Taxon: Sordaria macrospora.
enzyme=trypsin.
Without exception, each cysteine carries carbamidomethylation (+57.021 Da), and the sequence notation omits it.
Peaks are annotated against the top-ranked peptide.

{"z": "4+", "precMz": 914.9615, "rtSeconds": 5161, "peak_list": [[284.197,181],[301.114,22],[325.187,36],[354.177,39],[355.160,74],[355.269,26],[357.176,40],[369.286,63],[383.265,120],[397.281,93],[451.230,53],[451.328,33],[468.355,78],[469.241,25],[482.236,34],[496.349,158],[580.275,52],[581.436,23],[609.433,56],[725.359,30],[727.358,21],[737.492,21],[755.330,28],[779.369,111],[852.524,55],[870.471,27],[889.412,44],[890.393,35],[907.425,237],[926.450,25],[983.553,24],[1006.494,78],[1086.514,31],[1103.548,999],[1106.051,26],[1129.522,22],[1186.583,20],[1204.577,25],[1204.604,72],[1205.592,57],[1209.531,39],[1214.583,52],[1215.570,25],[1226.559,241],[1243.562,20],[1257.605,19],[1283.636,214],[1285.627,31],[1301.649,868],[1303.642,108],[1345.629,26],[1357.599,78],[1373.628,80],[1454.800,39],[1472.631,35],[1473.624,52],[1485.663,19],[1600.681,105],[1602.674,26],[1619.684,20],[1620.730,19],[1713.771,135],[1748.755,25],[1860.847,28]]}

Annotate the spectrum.
451.230 = y3+ | 580.275 = y4+ | 779.369 = y6+ | 907.425 = y7+ | 1006.494 = y8+ | 1103.548 = y9+ | 1204.604 = y10+ | 1301.649 = y11+ | 284.197 = b3+ | 397.281 = b4+ | 496.349 = b5+ | 609.433 = b6+ | 737.492 = b7+ | 852.524 = b8+ | 983.553 = b9+ | 889.412 = y7-H2O+ | 890.393 = y7-NH3+ | 1086.514 = y9-NH3+ | 1186.583 = y10-H2O+ | 1283.636 = y11-H2O+ | 369.286 = a4+ | 468.355 = a5+ | 581.436 = a6+ | 301.114 = internal-AND | 325.187 = internal-PVQ | 357.176 = internal-IQD | 383.265 = internal-GLLV

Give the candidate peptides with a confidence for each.
LGLLVIQDMPSMRPAASQANDFPTPVQQAEFER 0.99

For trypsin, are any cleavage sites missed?
No, none.

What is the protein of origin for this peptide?
Glycoside hydrolase family 2 protein (SMACR_00262, A0A8S9A1G0), residues 450 to 482.